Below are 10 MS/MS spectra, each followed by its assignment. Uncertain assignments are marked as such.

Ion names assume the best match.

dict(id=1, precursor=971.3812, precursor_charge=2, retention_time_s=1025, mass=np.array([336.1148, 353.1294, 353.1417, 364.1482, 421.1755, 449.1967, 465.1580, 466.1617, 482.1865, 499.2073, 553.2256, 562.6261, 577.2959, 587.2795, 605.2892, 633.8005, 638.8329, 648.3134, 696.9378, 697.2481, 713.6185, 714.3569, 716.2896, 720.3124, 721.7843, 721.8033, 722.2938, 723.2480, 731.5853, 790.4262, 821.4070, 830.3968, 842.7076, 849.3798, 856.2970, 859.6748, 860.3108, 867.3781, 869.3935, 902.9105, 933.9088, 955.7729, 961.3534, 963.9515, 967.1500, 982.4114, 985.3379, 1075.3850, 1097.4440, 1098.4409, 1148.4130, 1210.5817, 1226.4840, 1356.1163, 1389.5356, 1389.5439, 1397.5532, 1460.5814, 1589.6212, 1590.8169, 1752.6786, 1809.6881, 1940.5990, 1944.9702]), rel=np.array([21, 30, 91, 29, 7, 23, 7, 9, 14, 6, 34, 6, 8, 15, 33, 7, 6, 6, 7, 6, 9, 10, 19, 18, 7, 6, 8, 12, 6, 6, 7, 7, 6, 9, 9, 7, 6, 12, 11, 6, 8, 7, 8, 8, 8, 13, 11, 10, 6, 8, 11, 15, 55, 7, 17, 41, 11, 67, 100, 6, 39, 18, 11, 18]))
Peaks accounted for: {"y3 +YGN": 353.1417, "y4 +E": 482.1865, "y5 +A": 553.2256, "y6 +Y": 716.2896, "y9 +DDE": 1075.3850, "b4": 449.1967, "b6 +GV": 605.2892, "b7 +D": 720.3124, "b8 +F": 867.3781, "b9 +D": 982.4114, "b10 +D": 1097.4440, "b11 +E": 1226.4840, "b12 +Y": 1389.5439, "b13 +A": 1460.5814, "b14 +E": 1589.6212, "b15 +Y": 1752.6786, "b16 +G": 1809.6881, "y3-NH3": 336.1148, "y4-NH3": 465.1580, "b6-H2O": 587.2795, "b8-H2O": 849.3798, "a6": 577.2959, "internal-EYA": 364.1482, "b10 iso1": 1098.4409}
Matches:
1) YGLDGVDFDDEYAEYGN | 99%
Calculated mass: 1940.7588 Da; Error: -5.7 ppm; Share of listed intensity explained: 66%

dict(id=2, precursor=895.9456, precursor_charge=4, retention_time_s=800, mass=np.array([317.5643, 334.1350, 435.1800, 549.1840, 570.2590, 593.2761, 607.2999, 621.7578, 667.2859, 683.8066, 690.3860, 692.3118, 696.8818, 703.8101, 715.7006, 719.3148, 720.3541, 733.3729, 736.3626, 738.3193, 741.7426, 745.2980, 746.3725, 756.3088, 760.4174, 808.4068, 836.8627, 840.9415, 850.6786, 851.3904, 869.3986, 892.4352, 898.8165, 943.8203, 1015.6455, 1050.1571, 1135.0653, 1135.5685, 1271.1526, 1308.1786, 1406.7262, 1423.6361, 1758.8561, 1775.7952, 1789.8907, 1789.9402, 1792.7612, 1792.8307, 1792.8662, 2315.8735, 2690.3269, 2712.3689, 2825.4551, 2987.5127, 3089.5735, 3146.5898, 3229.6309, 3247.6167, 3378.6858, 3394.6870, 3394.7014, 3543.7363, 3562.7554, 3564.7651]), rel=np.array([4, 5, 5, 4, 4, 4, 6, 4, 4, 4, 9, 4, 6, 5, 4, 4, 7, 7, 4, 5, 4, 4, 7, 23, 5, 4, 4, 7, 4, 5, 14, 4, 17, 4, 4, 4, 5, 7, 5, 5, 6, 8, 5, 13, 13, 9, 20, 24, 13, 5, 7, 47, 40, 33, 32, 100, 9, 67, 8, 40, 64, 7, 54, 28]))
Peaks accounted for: {"y20++": 1135.0653, "y25": 2712.3689, "y26 +I": 2825.4551, "y28 +TY": 3089.5735, "y29 +G": 3146.5898, "y30 +T": 3247.6167, "y31 +F": 3394.7014, "b3 +GEF": 334.1350, "b4 +T": 435.1800, "b7 +GTY": 756.3088, "b8 +I": 869.3986, "y30-H2O": 3229.6309, "b7-H2O": 738.3193, "b8-H2O": 851.3904, "y20++ iso1": 1135.5685}
Matches:
1) GEFTGTYITAVTATSN(deam)EIKESPLHGTQN(deam)TINKR | 15%
2) GEFTGTYITAVTATSN(deam)EIKESPLHGTQNTIN(deam)KR | 15%
3) GEFTGTYITAVTATSN(deam)EIKESPLHGTQ(deam)NTINKR | 10%
4) GEFTGTYITAVTATSNEIKESPLHGTQN(deam)TIN(deam)KR | 10%
These differ only in where the modification sits.

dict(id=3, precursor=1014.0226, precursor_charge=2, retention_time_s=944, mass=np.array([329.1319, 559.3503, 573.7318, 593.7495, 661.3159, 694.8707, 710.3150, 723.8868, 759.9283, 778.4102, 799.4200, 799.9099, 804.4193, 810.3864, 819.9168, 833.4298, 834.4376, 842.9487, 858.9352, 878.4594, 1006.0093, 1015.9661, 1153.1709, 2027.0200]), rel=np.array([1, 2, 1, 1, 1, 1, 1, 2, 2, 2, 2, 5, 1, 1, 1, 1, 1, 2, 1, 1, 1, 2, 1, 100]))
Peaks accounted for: {"y5": 559.3503, "y14++": 778.4102, "y15-H2O++": 833.4298, "prec": 2027.0200}
Matches:
1) NGTAQPNDSSFVHLVTALR | 60%

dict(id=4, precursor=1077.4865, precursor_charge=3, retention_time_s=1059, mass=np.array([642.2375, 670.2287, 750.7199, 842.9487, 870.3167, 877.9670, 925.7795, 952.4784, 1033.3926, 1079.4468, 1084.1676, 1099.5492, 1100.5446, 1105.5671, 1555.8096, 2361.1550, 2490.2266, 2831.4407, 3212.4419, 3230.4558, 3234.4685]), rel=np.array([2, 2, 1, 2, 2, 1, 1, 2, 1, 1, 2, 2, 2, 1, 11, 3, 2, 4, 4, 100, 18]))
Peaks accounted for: {"y14": 1555.8096, "y16++ +AQ": 877.9670, "y21++": 1099.5492, "y22 +Y": 2361.1550, "y23 +E": 2490.2266, "b5": 670.2287, "b7 +AE": 870.3167, "b8 +Y": 1033.3926, "a5": 642.2375, "prec": 3230.4558}
Matches:
1) FDDEYAEYGNNGTAQPNDSSFVHLVTALR | 60%

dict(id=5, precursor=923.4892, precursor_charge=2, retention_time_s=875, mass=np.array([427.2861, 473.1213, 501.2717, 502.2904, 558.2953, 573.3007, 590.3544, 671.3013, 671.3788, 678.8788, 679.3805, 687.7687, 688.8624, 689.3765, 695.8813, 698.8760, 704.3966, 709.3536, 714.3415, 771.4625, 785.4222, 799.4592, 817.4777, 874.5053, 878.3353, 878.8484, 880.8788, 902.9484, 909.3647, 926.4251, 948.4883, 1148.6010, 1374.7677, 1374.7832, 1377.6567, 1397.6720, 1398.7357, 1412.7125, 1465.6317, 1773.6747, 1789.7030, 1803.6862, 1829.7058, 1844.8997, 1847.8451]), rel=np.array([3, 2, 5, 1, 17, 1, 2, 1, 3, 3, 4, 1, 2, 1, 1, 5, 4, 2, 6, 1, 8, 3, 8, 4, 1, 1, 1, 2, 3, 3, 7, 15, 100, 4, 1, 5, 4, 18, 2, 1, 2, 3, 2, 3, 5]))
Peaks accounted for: {"y5": 501.2717, "y6 +G": 558.2953, "y7 +I": 671.3788, "y9 +YN": 948.4883, "y11 +SL": 1148.6010, "y13 +II": 1374.7677, "b7": 785.4222, "y13-H2O++": 678.8788, "y13-NH3++": 679.3805, "internal-IISL": 427.2861}
Matches:
1) MPDKIISLYNIGPAASR | 90%
Calculated mass: 1844.9819 Da; Error: -9.7 ppm; Share of listed intensity explained: 60%

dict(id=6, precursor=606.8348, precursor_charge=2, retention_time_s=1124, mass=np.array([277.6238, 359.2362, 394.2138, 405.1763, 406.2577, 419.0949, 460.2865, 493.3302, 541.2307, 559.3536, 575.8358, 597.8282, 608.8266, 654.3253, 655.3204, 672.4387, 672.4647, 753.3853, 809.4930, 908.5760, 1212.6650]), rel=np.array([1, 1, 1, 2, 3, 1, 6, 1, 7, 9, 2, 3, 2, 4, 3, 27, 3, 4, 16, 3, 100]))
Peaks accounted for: {"y3 +LAR": 359.2362, "y6 +TVI": 672.4387, "y7 +H": 809.4930, "b6": 541.2307, "prec-H2O++": 597.8282, "prec": 1212.6650}
Matches:
1) GGTTSHTVILAR | 70%

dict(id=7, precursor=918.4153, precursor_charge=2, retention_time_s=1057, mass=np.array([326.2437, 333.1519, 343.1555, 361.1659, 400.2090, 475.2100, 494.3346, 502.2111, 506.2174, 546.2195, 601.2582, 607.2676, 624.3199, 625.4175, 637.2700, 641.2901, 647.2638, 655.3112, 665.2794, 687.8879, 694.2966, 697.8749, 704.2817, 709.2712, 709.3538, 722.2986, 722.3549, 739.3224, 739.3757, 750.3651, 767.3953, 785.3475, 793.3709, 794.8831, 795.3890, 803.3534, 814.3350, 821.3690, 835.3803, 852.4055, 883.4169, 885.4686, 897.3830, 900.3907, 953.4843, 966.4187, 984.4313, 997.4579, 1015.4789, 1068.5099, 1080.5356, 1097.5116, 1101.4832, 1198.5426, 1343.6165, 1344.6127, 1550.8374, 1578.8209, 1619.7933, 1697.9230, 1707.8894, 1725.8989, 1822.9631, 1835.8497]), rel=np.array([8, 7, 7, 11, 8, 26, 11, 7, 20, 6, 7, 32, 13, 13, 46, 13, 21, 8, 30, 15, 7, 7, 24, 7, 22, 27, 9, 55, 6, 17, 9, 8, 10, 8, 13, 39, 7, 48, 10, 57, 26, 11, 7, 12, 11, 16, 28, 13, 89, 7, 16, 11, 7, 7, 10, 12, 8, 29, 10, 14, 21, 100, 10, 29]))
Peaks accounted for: {"y4": 361.1659, "y5 +N": 475.2100, "y7 +TY": 739.3224, "y8 +L": 852.4055, "y9 +Y": 1015.4789, "b5": 502.2111, "b6 +Y": 665.2794, "b7 +G": 722.2986, "b8 +V": 821.3690, "b9 +Y": 984.4313, "b10 +L": 1097.5116, "b11 +T": 1198.5426, "y4-H2O": 343.1555, "y8-NH3": 835.3803, "y9-H2O": 997.4579, "b6-H2O": 647.2638, "b7-H2O": 704.2817, "b8-H2O": 803.3534, "b9-H2O": 966.4187, "b12-H2O": 1343.6165, "a7": 694.2966, "a8": 793.3709, "b12-H2O iso1": 1344.6127}
Matches:
1) TVDEGYGVYLTYNLDGG | 99%
Calculated mass: 1834.8261 Da; Error: -5.5 ppm; Share of listed intensity explained: 47%

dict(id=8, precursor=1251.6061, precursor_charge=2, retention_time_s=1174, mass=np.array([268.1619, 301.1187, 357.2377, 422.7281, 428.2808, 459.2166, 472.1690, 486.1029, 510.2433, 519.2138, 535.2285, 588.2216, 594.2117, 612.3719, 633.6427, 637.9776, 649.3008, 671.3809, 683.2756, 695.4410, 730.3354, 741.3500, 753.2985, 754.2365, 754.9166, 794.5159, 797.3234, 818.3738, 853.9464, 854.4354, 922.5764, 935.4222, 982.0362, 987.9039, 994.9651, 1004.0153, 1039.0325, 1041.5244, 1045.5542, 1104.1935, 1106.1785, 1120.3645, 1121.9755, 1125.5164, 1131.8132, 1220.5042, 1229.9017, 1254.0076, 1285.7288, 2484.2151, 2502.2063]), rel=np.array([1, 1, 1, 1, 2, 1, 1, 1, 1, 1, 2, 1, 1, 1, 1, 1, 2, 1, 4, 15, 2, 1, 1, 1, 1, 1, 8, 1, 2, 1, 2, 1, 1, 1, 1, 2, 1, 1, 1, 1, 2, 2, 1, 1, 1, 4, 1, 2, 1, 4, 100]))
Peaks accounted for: {"y4": 428.2808, "y7 +PGI": 695.4410, "y8 +V": 794.5159, "y9 +Q": 922.5764, "y18++": 1039.0325, "b5": 683.2756, "b6 +N": 797.3234, "b9 +PYY": 1220.5042, "prec": 2502.2063}
Matches:
1) FDYAWNPYYGTW(ox)QVPGIALPK | 35%

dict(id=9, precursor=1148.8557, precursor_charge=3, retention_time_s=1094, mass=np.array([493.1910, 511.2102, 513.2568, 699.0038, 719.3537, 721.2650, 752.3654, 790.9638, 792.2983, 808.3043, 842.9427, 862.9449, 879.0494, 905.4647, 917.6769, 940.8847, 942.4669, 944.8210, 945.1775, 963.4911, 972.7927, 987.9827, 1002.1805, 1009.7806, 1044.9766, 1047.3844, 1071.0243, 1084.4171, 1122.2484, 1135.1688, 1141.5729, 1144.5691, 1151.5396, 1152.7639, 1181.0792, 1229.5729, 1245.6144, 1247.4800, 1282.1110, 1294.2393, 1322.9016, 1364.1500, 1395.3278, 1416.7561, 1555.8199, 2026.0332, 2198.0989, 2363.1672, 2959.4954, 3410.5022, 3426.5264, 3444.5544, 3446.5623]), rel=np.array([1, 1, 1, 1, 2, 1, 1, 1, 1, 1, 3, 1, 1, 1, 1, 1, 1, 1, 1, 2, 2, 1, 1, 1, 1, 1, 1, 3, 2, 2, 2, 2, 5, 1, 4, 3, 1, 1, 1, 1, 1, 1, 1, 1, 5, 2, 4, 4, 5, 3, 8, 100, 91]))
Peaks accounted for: {"y14": 1555.8199, "y20++": 1071.0243, "y21 +G": 2198.0989, "y22++ +Y": 1181.0792, "y23++ +E": 1245.6144, "b6": 721.2650, "b9 +YAE": 1084.4171, "b10 +Y": 1247.4800, "prec": 3444.5544}
Matches:
1) VDFDDEYAEYGNNGTAQPNDSSFVHLVTALR | 60%

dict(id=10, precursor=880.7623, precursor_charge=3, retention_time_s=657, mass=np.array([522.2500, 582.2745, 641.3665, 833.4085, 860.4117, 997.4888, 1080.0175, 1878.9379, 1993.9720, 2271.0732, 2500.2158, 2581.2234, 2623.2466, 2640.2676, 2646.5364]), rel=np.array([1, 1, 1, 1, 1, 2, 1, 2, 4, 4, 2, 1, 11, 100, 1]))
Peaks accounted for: {"y8++": 522.2500, "y16": 1878.9379, "y17 +D": 1993.9720, "y17++": 997.4888, "y19 +NY": 2271.0732, "y21+++ +NI": 833.4085, "prec": 2640.2676}
Matches:
1) AANINYDTGTKTAYLHFNENVQR | 60%

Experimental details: The protease here was trypsin. The fragmentation method was CID, and the measurements were made on timsTOF Pro.